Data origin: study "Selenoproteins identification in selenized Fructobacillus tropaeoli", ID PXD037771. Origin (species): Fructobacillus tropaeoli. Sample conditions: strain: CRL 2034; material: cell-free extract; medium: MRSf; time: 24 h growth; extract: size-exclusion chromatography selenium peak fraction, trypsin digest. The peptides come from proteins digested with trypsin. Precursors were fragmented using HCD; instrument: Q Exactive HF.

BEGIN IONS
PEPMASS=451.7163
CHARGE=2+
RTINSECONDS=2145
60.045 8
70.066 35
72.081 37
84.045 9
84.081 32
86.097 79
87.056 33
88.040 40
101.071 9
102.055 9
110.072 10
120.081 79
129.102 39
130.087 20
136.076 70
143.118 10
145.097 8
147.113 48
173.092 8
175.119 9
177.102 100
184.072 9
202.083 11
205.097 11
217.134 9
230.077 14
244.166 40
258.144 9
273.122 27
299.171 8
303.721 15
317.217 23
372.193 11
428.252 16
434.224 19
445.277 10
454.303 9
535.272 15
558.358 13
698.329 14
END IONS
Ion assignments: y1 +K 147.113, y4 +SAE 434.224, y5 +T 535.272, y6 +Y 698.329, b2 +GF 205.097, y1-H2O 129.102, y1-NH3 130.087, y2-H2O 258.144, a2 177.102, immonium S 60.045, immonium E-H2O 84.045, immonium K-NH3 84.081, immonium E 102.055, immonium F 120.081, immonium Y 136.076
Top candidate: GFYTSAEK - 0.98
Formula: C41H59N9O14
Explained intensity: 49%
Backbone bonds with an ion: 4 of 7
From protein: Glyceraldehyde-3-phosphate dehydrogenase (gapA1, A0A3F3H9C5)
Location: 103-110
Organism: Fructobacillus tropaeoli
Termini: one end was not made by the enzyme